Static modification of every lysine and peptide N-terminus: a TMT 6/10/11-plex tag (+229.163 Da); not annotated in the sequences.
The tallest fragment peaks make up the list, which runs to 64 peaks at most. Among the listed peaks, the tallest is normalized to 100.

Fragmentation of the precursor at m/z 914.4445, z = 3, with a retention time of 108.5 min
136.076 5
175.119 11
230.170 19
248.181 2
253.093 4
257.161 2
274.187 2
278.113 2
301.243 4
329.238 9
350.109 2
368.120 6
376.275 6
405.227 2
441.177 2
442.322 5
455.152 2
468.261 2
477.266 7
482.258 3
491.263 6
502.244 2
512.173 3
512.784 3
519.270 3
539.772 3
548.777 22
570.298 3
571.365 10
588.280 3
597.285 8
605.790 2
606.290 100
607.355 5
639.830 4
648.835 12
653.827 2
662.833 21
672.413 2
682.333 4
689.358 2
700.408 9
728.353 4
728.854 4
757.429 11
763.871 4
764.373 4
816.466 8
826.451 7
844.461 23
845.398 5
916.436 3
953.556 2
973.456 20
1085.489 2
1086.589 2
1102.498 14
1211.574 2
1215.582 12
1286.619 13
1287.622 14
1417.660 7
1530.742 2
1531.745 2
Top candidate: VLEEGSHDDLMALEGAYYNMVR, confident, 99%
Mods: only the fixed ones
Precursor error: +2.8 ppm
Backbone bonds with an ion: 21 of 21
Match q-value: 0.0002
Organism: Drosophila melanogaster
Measured neutral mass: 2740.312 Da
Order not shown by the fragments: none
Labelled peaks:
- y1 +R, 175.119
- y2 +V, 274.187
- y3 +M, 405.227
- y4 +N, 519.270
- y5 +Y, 682.333
- y6 +Y, 845.398
- y7 +A, 916.436
- y8 +G, 973.456
- y9 +E, 1102.498
- y10 +L, 1215.582
- y11 +A, 1286.619
- y12 +M, 1417.660
- y13 +L, 1530.742
- b1 +V, 329.238
- b2 +L, 442.322
- b3 +E, 571.365
- b4 +E, 700.408
- b5 +G, 757.429
- b6 +S, 844.461
- b7 2+ +H, 491.263
- b8 2+ +D, 548.777
- b9 +D, 1211.574
- b9 2+, 606.290
- b10 2+ +L, 662.833
- b11 2+ +M, 728.353
- b12 2+ +A, 763.871
- y2-NH3, 257.161
- y4-NH3, 502.244
- b6-H2O, 826.451
- b7-H2O 2+, 482.258
- b8-H2O 2+, 539.772
- b9-H2O 2+, 597.285
- b10-H2O 2+, 653.827
- a1, 301.243
- a4, 672.413
- a6, 816.466
- int(HD), 253.093
- int(YN), 278.113
- int(HDD), 368.120
- int(YYN), 441.177
- int(SHDD), 455.152
- imm. Y, 136.076
- whole tag, 230.170
- b11 2+ isotope, 728.854
- b12 2+ isotope, 764.373
- y11 isotope, 1287.622
- y13 isotope, 1531.745

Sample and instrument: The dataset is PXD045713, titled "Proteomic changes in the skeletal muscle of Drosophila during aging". The sample material stems from Drosophila melanogaster. Experimental condition: run type: fraction series; strain: w1118; material: thorax (skeletal muscle), male; mixed conditions: age 1 week and 8 weeks; fraction: 11. Enzymatic digestion was performed using trypsin. The measurements used Orbitrap Fusion as the mass spectrometer and HCD for fragmentation.